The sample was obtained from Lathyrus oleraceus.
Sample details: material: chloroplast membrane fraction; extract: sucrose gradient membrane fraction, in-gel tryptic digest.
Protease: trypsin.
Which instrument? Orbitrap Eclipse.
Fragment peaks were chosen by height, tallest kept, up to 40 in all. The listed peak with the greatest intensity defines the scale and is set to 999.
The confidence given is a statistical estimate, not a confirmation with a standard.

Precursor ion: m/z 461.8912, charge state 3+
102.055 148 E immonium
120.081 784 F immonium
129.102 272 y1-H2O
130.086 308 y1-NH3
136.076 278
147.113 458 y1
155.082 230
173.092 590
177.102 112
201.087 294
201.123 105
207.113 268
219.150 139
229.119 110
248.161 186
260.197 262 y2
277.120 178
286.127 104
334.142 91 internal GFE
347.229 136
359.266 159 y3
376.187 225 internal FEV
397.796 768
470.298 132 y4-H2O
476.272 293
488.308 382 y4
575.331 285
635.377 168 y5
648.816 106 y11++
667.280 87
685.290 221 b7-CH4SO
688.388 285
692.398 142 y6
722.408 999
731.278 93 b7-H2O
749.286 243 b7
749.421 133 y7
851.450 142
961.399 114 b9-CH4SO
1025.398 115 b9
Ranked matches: {"SM[Oxidation]REDGGFEVIK": "high"}
PTMs: oxidation on M2; Calculated monoisotopic mass: 1382.6500 Da; Precursor mass error: +1.3 ppm; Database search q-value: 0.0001; Stretches of unproven order: M2-D5